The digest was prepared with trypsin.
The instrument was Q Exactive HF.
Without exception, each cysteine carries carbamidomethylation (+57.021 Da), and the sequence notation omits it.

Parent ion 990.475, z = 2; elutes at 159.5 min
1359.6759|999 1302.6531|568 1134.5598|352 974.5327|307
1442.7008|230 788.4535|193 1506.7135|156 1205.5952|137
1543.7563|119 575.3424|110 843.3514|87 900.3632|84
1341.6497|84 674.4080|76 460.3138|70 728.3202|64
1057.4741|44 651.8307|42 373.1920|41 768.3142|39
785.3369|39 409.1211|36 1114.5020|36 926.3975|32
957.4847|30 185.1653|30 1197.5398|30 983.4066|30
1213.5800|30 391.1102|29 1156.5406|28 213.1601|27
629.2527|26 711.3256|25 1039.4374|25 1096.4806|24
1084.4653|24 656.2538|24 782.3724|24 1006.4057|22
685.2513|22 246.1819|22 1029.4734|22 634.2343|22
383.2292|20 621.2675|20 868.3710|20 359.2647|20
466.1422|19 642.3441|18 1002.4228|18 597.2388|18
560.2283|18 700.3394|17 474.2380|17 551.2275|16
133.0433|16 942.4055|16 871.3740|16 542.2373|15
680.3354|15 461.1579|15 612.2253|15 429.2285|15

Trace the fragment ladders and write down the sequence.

With m/z 990.475 and charge 2+, the precursor has a neutral mass of 1978.935 Da.

Reading the y ions from the C-terminus, with water plus a proton (19.018) as the start:
y2 246.1819: +227.1641 = possibly K + V (order not shown)
y3 359.2647: +113.0828 = L/I
y4 460.3138: +101.0491 = T
y5 575.3424: +115.0286 = D
y6 674.4080: +99.0656 = V
y7 788.4535: +114.0455 = N
y8 974.5327: +186.0792 = W
y9 1134.5598: +160.0271 = C(+57.02)
y10 1205.5952: +71.0354 = A
y11 1302.6531: +97.0579 = P
y12 1359.6759: +57.0228 = G
y13 1506.7135: +147.0376 = M(+15.99)
Last y ion to whole peptide (MH+): 473.23 = a stretch of undetermined residues

b series, N-terminal end first, starting from the mass of a proton (1.007):
b2 213.1601: +212.1528 = possibly L/I + V (order not shown)
b3 373.1920: +160.0319 = C(+57.02)
b4 474.2380: +101.0460 = T
b5 621.2675: +147.0295 = M(+15.99)
b? 1006.4057: +385.1382 = a stretch of undetermined residues

So far the sequence reads <212.1528>CTM(ox)GPACWNVDTL<227.1641>, with masses in place of the unread parts. Leu and Ile weigh the same, so both are written L.

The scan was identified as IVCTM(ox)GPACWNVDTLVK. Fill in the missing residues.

Gap 212.1528 -> IV (212.152)
Gap 227.1641 -> VK (227.163)
Total: 1978.931 Da calculated, 1978.935 Da from the precursor.

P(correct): 99%
Assigned peaks: 133.0433 (C(cam) immonium), 185.1653 (a2), 213.1601 (b2), 246.1819 (y2), 359.2647 (y3), 373.1920 (b3), 391.1102 (int(CTM(ox)-18)), 409.1211 (int(CTM(ox))), 460.3138 (y4), 461.1579 (int(CWN)), 466.1422 (int(CTM(ox)G)), 474.2380 (b4), 560.2283 (int(CWNV)), 575.3424 (y5), 621.2675 (b5), 629.2527 (int(PACWN)), 651.8307 (y11^2), 674.4080 (y6), 680.3354 (y12^2), 728.3202 (int(PACWNV)), 788.4535 (y7), 974.5327 (y8), 1006.4057 (b9), 1134.5598 (y9), 1205.5952 (y10), 1302.6531 (y11), 1341.6497 (y12-18), 1359.6759 (y12), 1506.7135 (y13), 1543.7563 (y14-64)